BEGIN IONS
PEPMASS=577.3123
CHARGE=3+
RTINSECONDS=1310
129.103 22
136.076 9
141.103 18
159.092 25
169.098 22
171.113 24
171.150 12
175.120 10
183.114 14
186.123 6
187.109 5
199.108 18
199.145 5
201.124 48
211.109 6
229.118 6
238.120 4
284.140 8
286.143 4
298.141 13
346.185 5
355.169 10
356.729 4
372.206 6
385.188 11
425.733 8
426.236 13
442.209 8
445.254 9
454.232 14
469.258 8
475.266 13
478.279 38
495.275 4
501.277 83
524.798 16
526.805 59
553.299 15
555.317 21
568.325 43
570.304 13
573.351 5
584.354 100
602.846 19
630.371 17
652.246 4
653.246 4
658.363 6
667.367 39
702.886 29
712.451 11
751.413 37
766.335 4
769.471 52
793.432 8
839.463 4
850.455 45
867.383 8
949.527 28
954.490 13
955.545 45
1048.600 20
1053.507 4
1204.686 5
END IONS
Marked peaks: y1 175.120, y3 346.185, y4 445.254, y5 573.351, y6 630.371, y7 793.432, y8 850.455, y8++ 425.733, y9 949.527, y9++ 475.266, y10 1048.600, y10++ 524.798, y12 1204.686, y12++ 602.846, y13++ 667.367, y14++ 702.886, y15++ 751.413, y15+++ 501.277, b2 229.118, y13-H2O++ 658.363, b2-H2O 211.109, a2 201.124, internal EGV 286.143, internal PAE 298.141, internal PAEGV 454.232, internal PAEGVV 553.299, imm Y 136.076
Interpretation: EVPAEGVVVGYGKVNGR - 0.99
Modified residues: none | Monoisotopic mass: 1728.9159 Da | Precursor error: -0.5 ppm | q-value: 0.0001 | From protein: Acetyl-CoA carboxylase, carboxyltransferase component (SAMN02745219_00002, A0A1M6A4P3) | Protein positions: 67-83 | Residues the ladder does not order: E1-V2, G6-V7, N15-G16

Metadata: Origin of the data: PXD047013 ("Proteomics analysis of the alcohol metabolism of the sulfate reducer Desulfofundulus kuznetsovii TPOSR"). Organism of origin: Desulfofundulus sp. TPOSR. Cell pellets sonicated in Tris-HCl, reduced (DTT), denatured (urea), alkylated (acrylamide), protein aggregation capture on magnetic beads, trypsin digestion, C8 cleanup; nanoLC C18 50 min gradient, Orbitrap Exploris 480 MS/MS, label-free quantification. Experimental condition: strain: TPOSR (DSM 110707); genome: GCF_011393055.1; material: cells; treatment: lactate (20 mM) as electron donor; time: mid-exponential phase. Digestion: trypsin. Instrument: Orbitrap Exploris 480; fragmentation: HCD.